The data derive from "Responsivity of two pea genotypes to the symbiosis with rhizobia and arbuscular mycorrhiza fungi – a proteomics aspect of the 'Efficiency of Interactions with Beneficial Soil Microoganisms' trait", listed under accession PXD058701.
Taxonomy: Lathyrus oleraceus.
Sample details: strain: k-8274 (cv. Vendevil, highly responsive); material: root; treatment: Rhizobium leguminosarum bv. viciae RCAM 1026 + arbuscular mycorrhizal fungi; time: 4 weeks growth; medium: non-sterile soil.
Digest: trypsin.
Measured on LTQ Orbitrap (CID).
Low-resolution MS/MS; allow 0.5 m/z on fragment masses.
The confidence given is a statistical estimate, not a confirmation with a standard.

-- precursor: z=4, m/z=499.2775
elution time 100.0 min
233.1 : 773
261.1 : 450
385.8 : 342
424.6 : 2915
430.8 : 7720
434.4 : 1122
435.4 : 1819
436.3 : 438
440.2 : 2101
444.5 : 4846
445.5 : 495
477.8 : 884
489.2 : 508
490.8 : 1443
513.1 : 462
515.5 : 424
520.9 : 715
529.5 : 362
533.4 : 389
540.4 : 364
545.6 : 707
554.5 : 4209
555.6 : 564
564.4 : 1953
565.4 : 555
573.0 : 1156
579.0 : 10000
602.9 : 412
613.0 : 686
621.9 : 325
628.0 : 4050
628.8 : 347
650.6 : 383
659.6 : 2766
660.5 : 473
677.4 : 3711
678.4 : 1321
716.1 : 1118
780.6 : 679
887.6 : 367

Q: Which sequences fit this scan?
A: {"LFHDKESLHPLLEFLR": 0.99}

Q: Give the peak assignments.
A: 233.1 = a2, 261.1 = b2, 385.8 = b6++, 435.4 = y3, 436.3 = y3 13C, 440.2 = b11+++, 444.5 = y7++, 477.8 = b12+++, 554.5 = b9++, 564.4 = y4, 565.4 = y4 13C, 579.0 = y14+++, 602.9 = b10++, 613.0 = y10++, 628.0 = y15+++, 659.6 = b11++, 677.4 = y5, 678.4 = y5 13C, 716.1 = b12++, 780.6 = b13++, 887.6 = y7